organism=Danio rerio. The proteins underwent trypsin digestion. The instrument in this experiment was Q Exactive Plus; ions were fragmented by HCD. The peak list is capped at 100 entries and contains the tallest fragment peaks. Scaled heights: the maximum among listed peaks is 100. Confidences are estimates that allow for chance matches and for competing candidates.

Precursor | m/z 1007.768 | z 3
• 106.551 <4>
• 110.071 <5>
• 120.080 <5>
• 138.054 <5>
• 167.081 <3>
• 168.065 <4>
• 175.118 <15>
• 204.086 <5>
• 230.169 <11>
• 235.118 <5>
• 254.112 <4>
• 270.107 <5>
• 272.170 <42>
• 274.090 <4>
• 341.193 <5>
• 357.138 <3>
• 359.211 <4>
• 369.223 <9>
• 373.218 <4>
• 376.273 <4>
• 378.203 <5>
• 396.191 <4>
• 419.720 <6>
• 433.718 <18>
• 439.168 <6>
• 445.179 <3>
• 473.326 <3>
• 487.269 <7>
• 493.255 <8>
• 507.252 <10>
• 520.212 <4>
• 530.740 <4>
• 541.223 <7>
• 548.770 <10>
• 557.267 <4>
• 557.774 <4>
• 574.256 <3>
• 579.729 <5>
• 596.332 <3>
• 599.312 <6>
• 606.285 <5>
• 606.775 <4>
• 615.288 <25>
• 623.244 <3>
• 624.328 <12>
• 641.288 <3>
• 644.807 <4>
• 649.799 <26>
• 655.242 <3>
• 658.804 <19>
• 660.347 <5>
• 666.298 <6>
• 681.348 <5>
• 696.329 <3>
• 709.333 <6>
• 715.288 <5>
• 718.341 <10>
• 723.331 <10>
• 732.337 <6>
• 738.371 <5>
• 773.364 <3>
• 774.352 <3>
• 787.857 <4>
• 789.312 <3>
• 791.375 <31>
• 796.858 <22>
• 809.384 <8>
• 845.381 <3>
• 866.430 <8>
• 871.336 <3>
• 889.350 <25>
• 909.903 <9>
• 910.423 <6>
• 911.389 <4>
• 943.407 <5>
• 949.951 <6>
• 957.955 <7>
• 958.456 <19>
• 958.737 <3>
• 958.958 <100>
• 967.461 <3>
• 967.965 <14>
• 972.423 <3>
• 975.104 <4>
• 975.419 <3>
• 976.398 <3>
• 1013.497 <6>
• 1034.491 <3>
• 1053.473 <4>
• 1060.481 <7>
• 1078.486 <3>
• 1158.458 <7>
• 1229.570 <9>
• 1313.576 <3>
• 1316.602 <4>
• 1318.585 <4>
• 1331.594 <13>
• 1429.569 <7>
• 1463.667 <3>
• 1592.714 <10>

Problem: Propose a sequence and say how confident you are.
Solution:
* (tmt)-EQHGGQFTDSFEPSSPGDPHTDS(ph)PR, probability 99%

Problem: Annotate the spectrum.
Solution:
175.118: y1+
272.170: y2+
439.168: y3+
655.242: y5+
889.350: y7+
445.179: y7++
1158.458: y10+
579.729: y10++
623.244: y11++
1429.569: y13+
715.288: y13++
359.211: b1+
487.269: b2+
624.328: b3+
681.348: b4+
738.371: b5+
866.430: b6+
433.718: b6++
1013.497: b7+
507.252: b7++
557.774: b8++
1229.570: b9+
615.288: b9++
1316.602: b10+
658.804: b10++
1463.667: b11+
732.337: b11++
1592.714: b12+
796.858: b12++
845.381: b13++
341.193: y3-H3PO4+
557.267: y5-H3PO4+
791.375: y7-H3PO4+
871.336: y7-H2O+
396.191: y7-H3PO4++
1060.481: y10-H3PO4+
530.740: y10-H3PO4++
574.256: y11-H3PO4++
1331.594: y13-H3PO4+
666.298: y13-H3PO4++
548.770: b8-H2O++
606.285: b9-H2O++
606.775: b9-NH3++
649.799: b10-H2O++
723.331: b11-H2O++
787.857: b12-H2O++
972.423: b16-NH3++
596.332: a3+
975.104: precursor-H3PO4+++
235.118: int(PH)
270.107: int(PGD)
357.138: int(SPGD)
541.223: int(PSSPGD)
110.071: imm(H)
120.080: imm(F)
230.169: cleaved tag